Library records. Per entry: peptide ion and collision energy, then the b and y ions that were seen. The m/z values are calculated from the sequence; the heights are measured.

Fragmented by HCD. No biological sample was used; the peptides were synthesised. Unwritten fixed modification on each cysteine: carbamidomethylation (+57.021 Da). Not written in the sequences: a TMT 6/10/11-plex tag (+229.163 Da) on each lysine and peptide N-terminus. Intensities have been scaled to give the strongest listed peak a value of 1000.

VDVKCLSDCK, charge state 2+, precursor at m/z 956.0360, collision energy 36
mz 329.239 intens 230 (b1)
mz 376.276 intens 200 (y1)
mz 444.266 intens 560 (b2)
mz 530.815 intens 40 (b5²⁺)
mz 536.306 intens 1000 (y2)
mz 543.334 intens 140 (b3)
mz 651.333 intens 120 (y3)
mz 684.873 intens 100 (y7²⁺)
mz 688.386 intens 160 (b8²⁺)
mz 734.407 intens 730 (y8²⁺)
mz 738.365 intens 190 (y4)
mz 791.920 intens 220 (y9²⁺)
mz 851.449 intens 140 (y5)
mz 900.592 intens 230 (b4)
mz 1011.480 intens 280 (y6)
mz 1060.623 intens 70 (b5)
mz 1173.707 intens 80 (b6)
mz 1260.739 intens 80 (b7)
mz 1368.738 intens 130 (y7)
mz 1375.766 intens 530 (b8)
mz 1467.806 intens 160 (y8)
mz 1582.833 intens 130 (y9)

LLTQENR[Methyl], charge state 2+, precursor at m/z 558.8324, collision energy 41
mz 189.135 intens 1000 (y1)
mz 303.178 intens 150 (y2)
mz 343.254 intens 170 (b1)
mz 456.338 intens 110 (b2)
mz 557.386 intens 90 (b3)
mz 560.279 intens 30 (y4)
mz 661.326 intens 50 (y5)
mz 685.445 intens 70 (b4)
mz 774.410 intens 70 (y6)
mz 814.487 intens 50 (b5)

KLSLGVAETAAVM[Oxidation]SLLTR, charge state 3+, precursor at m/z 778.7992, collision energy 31
mz 175.119 intens 312 (y1)
mz 276.167 intens 125 (y2)
mz 394.276 intens 188 (b3²⁺)
mz 450.818 intens 312 (b4²⁺)
mz 479.328 intens 375 (b5²⁺)
mz 528.863 intens 875 (b6²⁺)
mz 564.381 intens 688 (b7²⁺)
mz 589.367 intens 188 (y5)
mz 628.903 intens 1000 (b8²⁺)
mz 679.426 intens 750 (b9²⁺)
mz 714.945 intens 688 (b10²⁺)
mz 736.402 intens 375 (y6)
mz 750.464 intens 875 (b11²⁺)
mz 799.998 intens 312 (b12²⁺)
mz 835.471 intens 250 (y7)
mz 873.515 intens 125 (b13²⁺)
mz 906.508 intens 312 (y8)
mz 917.031 intens 62 (b14²⁺)
mz 973.573 intens 125 (b15²⁺)
mz 977.545 intens 312 (y9)
mz 1078.593 intens 312 (y10)
mz 1207.635 intens 188 (y11)
mz 1256.798 intens 125 (b8)
mz 1278.672 intens 250 (y12)

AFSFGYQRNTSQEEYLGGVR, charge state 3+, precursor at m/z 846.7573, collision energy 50
mz 175.119 intens 940 (y1)
mz 274.187 intens 70 (y2)
mz 301.207 intens 1000 (b1)
mz 331.209 intens 120 (y3)
mz 388.230 intens 210 (y4)
mz 448.276 intens 590 (b2)
mz 501.314 intens 150 (y5)
mz 535.308 intens 910 (b3)
mz 569.280 intens 20 (y10²⁺)
mz 593.814 intens 20 (b8²⁺)
mz 650.835 intens 20 (b9²⁺)
mz 664.378 intens 290 (y6)
mz 682.376 intens 350 (b4)
mz 739.398 intens 710 (b5)
mz 744.875 intens 30 (b11²⁺)
mz 793.420 intens 120 (y7)
mz 808.905 intens 40 (b12²⁺)
mz 873.426 intens 40 (b13²⁺)
mz 902.461 intens 150 (b6)
mz 922.463 intens 70 (y8)
mz 1030.520 intens 70 (b7)
mz 1050.521 intens 50 (y9)
mz 1137.553 intens 60 (y10)
mz 1238.601 intens 40 (y11)
mz 1352.644 intens 40 (y12)

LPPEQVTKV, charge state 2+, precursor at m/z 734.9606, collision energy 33
mz 343.254 intens 640 (b1)
mz 440.307 intens 40 (b2)
mz 475.344 intens 30 (y2)
mz 515.311 intens 50 (y7²⁺)
mz 563.837 intens 1000 (y8²⁺)
mz 576.392 intens 60 (y3)
mz 666.402 intens 20 (b4)
mz 675.460 intens 30 (y4)
mz 676.421 intens 60 (b8²⁺)
mz 794.461 intens 10 (b5)
mz 803.519 intens 40 (y5)
mz 893.529 intens 10 (b6)
mz 932.561 intens 20 (y6)
mz 1029.614 intens 70 (y7)
mz 1126.667 intens 530 (y8)